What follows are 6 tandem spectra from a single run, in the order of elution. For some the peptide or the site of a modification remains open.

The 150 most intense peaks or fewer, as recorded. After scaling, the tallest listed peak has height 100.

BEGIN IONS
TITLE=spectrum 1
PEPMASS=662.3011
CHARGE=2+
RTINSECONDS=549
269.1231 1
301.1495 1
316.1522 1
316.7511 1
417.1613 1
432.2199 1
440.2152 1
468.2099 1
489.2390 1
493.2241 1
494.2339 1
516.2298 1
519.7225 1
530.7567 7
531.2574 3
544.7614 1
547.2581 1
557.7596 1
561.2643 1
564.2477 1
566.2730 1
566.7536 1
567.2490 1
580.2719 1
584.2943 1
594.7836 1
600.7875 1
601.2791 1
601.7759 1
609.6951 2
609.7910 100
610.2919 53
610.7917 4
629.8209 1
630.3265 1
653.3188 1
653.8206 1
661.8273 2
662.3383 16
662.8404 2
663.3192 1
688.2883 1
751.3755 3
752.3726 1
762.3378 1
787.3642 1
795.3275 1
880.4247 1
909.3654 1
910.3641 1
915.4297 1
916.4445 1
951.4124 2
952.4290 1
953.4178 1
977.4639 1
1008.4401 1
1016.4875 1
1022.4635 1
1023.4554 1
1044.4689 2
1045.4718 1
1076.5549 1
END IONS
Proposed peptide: SVEVM[+15.9949]NTDAEGR
Estimated probability: 0.25
Annotated peaks:
ion	m/z
b3	316.1522
y4	432.2199
y7	762.3378
y8	909.3654
y8 M+1	910.3641
y9	1008.4401

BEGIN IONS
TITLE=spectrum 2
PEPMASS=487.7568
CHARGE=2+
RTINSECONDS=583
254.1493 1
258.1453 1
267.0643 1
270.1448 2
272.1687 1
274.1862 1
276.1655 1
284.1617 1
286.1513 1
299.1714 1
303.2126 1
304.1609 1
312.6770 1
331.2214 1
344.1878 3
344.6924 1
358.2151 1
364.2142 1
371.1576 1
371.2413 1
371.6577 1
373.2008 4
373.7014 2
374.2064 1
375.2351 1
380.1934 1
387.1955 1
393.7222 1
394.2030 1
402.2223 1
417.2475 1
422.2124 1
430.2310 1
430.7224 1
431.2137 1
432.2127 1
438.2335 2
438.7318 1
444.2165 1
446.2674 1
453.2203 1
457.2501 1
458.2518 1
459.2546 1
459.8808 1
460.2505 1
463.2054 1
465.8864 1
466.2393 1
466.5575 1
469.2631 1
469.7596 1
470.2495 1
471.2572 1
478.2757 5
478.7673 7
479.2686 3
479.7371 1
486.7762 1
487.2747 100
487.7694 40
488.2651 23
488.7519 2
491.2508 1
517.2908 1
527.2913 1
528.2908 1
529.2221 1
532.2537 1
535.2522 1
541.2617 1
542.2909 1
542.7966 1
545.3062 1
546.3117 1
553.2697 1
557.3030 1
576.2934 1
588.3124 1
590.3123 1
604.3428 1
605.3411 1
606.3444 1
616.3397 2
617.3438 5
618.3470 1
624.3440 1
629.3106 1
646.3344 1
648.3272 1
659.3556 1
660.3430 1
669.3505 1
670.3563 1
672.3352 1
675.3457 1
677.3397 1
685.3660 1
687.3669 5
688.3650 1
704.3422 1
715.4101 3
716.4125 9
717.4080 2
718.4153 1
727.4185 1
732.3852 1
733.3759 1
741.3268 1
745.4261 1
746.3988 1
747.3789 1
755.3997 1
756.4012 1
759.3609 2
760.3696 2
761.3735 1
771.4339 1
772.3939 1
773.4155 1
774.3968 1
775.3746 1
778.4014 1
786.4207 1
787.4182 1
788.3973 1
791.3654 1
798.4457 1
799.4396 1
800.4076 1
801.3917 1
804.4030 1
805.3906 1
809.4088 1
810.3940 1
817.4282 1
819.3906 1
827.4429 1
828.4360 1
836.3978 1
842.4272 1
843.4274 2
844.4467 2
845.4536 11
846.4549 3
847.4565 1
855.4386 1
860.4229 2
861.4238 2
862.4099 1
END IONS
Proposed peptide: EKWNLER
Estimated probability: 0.35
Runners-up: STVPVGTADK (0.15)
More than one sequence is compatible with the scan.
Annotated peaks, taking the likeliest candidate:
ion	m/z
b2	258.1453
y2-H2O	286.1513
y2	304.1609
y3	417.2475
b3	444.2165
b6	800.4076
y6-H2O	827.4429
y6-NH3	828.4360
y6	845.4536
y6 M+1	846.4549
y6 M+2	847.4565

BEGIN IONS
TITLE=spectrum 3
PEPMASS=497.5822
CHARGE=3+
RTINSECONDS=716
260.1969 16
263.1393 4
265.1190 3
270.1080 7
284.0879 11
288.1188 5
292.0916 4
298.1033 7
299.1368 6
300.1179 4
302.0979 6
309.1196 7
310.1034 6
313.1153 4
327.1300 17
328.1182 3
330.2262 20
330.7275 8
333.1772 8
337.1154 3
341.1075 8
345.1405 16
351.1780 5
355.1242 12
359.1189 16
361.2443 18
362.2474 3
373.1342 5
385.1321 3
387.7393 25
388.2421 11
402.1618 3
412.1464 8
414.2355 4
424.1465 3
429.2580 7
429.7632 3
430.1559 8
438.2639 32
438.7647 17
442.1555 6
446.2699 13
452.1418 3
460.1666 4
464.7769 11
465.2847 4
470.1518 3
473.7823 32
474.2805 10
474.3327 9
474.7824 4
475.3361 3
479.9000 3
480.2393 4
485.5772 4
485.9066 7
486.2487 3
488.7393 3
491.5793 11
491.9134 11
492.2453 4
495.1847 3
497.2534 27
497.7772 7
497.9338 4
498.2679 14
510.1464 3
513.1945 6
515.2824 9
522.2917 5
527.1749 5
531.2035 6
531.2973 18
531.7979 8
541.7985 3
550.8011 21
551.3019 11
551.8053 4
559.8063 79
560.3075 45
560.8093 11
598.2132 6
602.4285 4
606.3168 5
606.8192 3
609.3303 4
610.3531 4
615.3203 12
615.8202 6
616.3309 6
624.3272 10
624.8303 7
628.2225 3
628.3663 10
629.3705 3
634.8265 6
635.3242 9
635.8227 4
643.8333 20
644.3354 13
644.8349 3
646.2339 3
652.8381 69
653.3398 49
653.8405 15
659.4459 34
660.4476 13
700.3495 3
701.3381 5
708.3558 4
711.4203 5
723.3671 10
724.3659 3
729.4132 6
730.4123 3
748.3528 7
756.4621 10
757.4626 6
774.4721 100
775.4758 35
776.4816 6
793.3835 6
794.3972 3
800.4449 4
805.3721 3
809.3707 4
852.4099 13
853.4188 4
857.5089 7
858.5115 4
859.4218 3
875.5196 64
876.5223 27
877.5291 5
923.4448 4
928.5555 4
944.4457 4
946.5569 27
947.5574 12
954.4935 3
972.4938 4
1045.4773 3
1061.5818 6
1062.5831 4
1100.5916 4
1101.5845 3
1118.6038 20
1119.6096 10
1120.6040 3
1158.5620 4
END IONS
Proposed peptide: EGDAPQQFSRLSR
Estimated probability: 0.25
Annotated peaks:
ion	m/z
b3-H2O	284.0879
b3	302.0979
a4	345.1405
b4-H2O	355.1242
b4	373.1342
parent-H2O^3	491.5793
parent-H2O^3 M+1	491.9134
parent-H2O^3 M+2	492.2453
y9-H2O^2	550.8011
y9-H2O^2 M+1	551.3019
y9-H2O^2 M+2	551.8053
y9^2	559.8063
y9^2 M+1	560.3075
y9^2 M+2	560.8093
y11-H2O^2	643.8333
y11-H2O^2 M+1	644.3354
y11-H2O^2 M+2	644.8349
y11^2	652.8381
y11^2 M+1	653.3398
y11^2 M+2	653.8405
y9-H2O	1100.5916
y9	1118.6038
y9 M+1	1119.6096
y9 M+2	1120.6040

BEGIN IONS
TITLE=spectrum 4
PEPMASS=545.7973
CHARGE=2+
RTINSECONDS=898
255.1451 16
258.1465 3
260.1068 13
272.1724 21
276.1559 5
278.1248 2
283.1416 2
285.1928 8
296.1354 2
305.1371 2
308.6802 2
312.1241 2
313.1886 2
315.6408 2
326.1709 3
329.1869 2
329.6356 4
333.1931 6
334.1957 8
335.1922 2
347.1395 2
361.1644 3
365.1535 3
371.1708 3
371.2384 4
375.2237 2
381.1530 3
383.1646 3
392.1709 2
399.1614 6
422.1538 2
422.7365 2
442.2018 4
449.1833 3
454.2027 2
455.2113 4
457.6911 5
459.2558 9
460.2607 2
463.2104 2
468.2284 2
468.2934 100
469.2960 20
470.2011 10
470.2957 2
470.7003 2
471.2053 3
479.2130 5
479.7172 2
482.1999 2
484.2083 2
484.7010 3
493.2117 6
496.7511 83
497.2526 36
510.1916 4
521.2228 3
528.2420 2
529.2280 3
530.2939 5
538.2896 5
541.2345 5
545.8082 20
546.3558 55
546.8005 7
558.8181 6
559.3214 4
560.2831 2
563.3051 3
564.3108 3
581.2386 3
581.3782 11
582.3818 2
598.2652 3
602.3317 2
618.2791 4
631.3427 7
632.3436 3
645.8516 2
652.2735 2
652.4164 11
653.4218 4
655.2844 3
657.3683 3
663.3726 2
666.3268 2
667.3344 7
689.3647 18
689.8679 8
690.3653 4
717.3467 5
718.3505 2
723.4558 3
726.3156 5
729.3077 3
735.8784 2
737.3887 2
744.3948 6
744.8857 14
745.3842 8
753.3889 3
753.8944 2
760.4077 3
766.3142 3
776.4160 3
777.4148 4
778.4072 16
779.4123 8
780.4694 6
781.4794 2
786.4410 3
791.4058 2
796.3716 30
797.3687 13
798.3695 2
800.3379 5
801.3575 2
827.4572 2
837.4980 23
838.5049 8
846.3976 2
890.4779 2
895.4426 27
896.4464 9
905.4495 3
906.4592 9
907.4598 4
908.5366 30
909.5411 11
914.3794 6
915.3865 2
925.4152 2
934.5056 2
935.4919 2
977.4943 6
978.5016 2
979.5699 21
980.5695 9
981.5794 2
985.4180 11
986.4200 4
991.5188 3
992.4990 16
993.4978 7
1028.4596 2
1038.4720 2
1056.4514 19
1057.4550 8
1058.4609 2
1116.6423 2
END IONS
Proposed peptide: LSNKSVEWK
Estimated probability: 0.55
Annotated peaks:
ion	m/z
y2	333.1931
b5	530.2939
y6	776.4160
y7	890.4779
y8	977.4943
y8 M+1	978.5016
Likely also present: MQSSSHAAGGAALPVPR (3+), giving b2 260.1068, y2 272.1724, b3 347.1395, y3 371.2384, y4 468.2934, y5 581.3782, y6 652.4164, y7 723.4558, y8 780.4694, b8 800.3379, y9 837.4980, y10 908.5366, b10 914.3794, y11 979.5699, b11 985.4180, b12 1056.4514

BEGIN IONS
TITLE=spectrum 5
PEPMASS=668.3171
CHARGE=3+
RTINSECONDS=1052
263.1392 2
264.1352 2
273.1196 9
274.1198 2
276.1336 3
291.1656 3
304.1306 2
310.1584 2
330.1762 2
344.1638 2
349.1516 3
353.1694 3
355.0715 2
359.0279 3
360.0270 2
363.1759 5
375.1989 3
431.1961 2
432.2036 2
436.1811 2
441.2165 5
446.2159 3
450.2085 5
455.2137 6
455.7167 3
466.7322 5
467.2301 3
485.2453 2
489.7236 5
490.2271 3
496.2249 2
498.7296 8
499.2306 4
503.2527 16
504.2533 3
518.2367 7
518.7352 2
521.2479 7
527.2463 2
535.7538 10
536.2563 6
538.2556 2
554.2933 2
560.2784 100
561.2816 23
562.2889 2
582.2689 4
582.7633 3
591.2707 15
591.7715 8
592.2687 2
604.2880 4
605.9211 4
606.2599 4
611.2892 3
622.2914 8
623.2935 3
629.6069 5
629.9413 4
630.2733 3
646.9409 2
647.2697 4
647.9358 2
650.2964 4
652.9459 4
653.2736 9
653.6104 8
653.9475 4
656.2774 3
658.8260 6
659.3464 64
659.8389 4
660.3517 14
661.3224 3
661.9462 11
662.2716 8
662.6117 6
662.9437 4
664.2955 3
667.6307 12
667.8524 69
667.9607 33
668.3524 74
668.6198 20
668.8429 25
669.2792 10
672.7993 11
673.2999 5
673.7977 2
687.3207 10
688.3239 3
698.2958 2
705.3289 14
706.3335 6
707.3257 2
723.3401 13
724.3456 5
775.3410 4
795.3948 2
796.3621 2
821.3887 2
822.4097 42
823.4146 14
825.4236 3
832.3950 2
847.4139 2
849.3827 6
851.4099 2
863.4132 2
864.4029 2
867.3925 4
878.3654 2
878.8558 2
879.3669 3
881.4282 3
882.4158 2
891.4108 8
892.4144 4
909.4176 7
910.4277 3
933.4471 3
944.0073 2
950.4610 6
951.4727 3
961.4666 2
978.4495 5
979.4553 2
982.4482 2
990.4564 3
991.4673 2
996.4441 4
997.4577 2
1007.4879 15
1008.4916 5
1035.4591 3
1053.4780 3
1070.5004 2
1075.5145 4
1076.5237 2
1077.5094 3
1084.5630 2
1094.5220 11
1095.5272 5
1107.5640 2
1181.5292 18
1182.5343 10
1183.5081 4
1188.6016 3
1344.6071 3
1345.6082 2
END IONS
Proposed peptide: not identified

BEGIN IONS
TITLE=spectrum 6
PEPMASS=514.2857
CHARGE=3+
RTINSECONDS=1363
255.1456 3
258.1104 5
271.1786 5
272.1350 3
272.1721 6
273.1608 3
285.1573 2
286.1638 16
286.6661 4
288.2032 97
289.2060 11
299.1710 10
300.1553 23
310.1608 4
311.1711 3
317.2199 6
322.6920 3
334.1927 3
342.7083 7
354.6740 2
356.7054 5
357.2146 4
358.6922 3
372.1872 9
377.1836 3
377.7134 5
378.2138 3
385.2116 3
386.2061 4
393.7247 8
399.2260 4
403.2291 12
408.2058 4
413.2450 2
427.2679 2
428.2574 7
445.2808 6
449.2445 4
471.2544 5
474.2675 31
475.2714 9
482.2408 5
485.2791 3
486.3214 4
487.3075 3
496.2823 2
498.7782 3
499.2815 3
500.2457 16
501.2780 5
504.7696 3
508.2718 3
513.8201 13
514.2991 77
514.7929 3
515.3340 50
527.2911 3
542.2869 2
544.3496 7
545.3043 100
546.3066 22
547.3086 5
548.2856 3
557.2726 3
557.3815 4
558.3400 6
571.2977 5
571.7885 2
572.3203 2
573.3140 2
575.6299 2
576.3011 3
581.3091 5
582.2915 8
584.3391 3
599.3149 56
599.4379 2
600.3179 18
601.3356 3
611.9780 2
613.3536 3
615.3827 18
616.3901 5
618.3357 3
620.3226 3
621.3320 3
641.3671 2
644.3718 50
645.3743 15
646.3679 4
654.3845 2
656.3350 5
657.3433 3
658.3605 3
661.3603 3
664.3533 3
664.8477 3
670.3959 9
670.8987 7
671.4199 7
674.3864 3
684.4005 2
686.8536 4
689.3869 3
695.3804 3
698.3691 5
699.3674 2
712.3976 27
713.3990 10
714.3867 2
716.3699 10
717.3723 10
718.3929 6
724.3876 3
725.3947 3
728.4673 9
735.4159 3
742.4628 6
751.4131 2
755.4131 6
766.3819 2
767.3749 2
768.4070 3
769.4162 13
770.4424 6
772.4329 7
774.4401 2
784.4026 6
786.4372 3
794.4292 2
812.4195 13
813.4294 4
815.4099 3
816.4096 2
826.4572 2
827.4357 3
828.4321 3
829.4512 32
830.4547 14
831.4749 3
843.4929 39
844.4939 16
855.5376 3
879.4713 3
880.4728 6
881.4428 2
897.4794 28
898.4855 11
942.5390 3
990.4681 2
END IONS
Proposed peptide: no peptide assigned

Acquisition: Enzyme used for proteolysis: trypsin. Spectra were acquired by HCD fragmentation; the instrument was Orbitrap Exploris 480.